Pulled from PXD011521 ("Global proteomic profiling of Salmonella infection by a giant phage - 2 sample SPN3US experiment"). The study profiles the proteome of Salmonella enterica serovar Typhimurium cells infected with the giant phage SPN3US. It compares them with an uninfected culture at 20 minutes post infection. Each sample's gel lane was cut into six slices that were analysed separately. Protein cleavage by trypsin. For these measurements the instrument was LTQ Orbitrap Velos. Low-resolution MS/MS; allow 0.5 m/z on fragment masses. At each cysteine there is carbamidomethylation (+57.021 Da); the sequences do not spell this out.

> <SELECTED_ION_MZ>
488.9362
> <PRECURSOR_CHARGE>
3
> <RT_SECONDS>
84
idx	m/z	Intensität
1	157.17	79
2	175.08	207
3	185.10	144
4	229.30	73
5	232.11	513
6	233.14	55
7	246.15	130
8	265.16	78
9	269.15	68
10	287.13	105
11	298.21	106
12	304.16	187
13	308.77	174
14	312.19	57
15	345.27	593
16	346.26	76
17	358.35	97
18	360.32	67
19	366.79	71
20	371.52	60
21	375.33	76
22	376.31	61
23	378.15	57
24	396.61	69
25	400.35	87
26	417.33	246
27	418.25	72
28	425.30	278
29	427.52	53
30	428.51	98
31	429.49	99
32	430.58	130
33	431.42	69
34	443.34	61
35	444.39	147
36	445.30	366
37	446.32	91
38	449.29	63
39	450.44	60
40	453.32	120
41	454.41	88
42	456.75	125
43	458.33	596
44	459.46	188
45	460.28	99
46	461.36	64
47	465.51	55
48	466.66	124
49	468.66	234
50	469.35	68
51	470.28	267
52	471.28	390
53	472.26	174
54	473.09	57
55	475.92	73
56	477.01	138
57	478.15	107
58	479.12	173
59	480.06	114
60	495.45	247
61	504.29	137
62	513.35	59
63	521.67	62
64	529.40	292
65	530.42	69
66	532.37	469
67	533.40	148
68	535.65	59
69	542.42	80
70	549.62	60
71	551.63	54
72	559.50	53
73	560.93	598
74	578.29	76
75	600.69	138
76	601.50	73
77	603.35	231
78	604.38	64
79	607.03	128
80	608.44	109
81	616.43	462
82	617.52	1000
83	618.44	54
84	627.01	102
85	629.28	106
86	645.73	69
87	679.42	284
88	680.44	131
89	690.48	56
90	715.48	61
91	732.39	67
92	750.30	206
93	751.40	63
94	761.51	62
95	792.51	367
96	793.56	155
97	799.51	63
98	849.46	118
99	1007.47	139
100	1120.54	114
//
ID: YTLAGTE[Methyl]VSALLGR 0.85; other 0.15
Modifications: methylation on E7
Molecular formula: C65H109N17O21
Theoretical neutral mass: 1463.7984 Da
Error: -7.9 ppm
Intensity explained: 46%
Order not fixed by the main ion series: Y1-T2, G5-E7
Fragment ions:
157.17 y(1)-18
175.08 y(1)
232.11 y(2)
265.16 b(2)
308.77 y(6)^2+
345.27 y(3)
358.35 y(7)^2+
378.15 b(3)
425.30 b(8)^2+
449.29 b(4)
458.33 y(4)
459.46 y(4) isotope
471.28 y(9)-18^2+
495.45 b(10)-18^2+
504.29 b(10)^2+
529.40 y(5)
530.42 y(5) isotope
560.93 b(11)^2+
608.44 b(12)-18^2+
616.43 y(6)
617.52 b(12)^2+
715.48 y(7)
732.39 b(7)-18
750.30 b(7)
751.40 b(7) isotope
849.46 b(8)
1007.47 b(10)
1120.54 b(11)